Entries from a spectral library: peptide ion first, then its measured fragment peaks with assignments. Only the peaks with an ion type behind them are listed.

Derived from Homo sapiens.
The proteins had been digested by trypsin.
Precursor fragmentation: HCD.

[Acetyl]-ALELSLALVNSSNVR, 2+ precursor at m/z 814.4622
175.120	316	y1+
227.141	186	b2+
274.190	274	y2+
356.184	764	b3+
388.233	209	y3+
469.271	582	b4+
475.266	242	y4+
538.291	724	b5-H2O+
556.304	328	b5+
562.297	265	y5+
651.376	805	b6-H2O+
669.387	224	b6+
676.342	842	y6+
740.426	999	b7+
775.411	961	y7+
853.512	380	b8+
888.497	866	y8+
952.577	172	b9+
959.535	886	y9+
1072.620	259	y10+
1159.652	431	y11+
Reliability: confident, 99%

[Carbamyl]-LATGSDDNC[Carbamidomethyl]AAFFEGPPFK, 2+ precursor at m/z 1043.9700
102.055	98	immonium E
120.081	386	immonium F
129.102	490	a1+
147.113	128	y1+
155.081	104	int GP
157.097	612	b1+
228.134	593	b2+
311.171	101	b3-H2O+
391.234	106	y3+
488.286	762	y4+
545.307	999	y5+
674.351	402	y6+
821.420	878	y7+
968.489	822	y8+
1039.521	565	y9+
1110.560	549	y10+
1270.587	105	y11+
1271.584	115	y11+ iso1
1384.632	214	y12+
1499.652	98	y13+
Reliability: probable, 90%

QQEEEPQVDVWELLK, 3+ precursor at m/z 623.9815
101.071	430	a1+
102.055	374	immonium E
129.102	400	y1-H2O+
130.086	256	y1-NH3+
147.112	427	y1+
159.091	269	immonium W
226.118	781	int PQ
240.097	441	b2-NH3+
241.081	184	int EE-H2O
259.092	270	int EE
260.196	207	y2+
316.128	170	int WE
369.140	192	b3-NH3+
373.280	196	y3+
440.214	200	int PQVD
497.197	193	b4-H2O+
502.323	213	y4+
515.208	177	b4+
530.222	232	int DVWE
605.329	181	y10-NH3++
626.241	458	b5-H2O+
644.251	726	b5+
688.401	500	y5+
787.472	278	y6+
869.360	238	b7+
902.497	999	y7+
1001.564	491	y8+
Reliability: confident, 99%

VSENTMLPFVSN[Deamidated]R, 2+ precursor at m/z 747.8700
120.081	38	immonium F
159.113	42	a2+
169.097	48	b2-H2O+
175.119	118	y1+
187.108	52	b2+
216.097	39	int NT
298.140	48	b3-H2O+
331.123	41	int SEN
377.177	118	y3+
430.194	45	b4+
476.245	39	y4+
623.315	48	y5+
720.367	999	y6+
833.451	339	y7+
964.490	286	y8+
1065.537	120	y9+
1162.559	41	y10-NH3+
1179.586	90	y10+
Reliability: confident, 99%

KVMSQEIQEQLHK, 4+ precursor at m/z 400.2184
110.072	291	immonium H
129.103	999	y1-H2O+
130.087	259	y1-NH3+
147.114	415	y1+
228.172	323	b2+
242.151	167	int IQ
251.152	185	int LH
258.110	183	int QE
266.163	317	y2-H2O+
284.173	540	y2+
341.203	219	b3-H2O+
359.213	523	b3+
382.708	353	y6-H2O++
383.202	826	y6-NH3++
391.713	290	y6++
397.258	269	y3+
428.236	251	b4-H2O+
448.256	488	y7++
503.772	368	y8-H2O++
512.778	257	y8++
525.318	236	y4+
568.297	217	y9-NH3++
636.352	196	y5-H2O+
654.361	699	y5+
703.349	160	b6+
765.398	429	y6-NH3+
782.420	444	y6+
Reliability: confident, 99%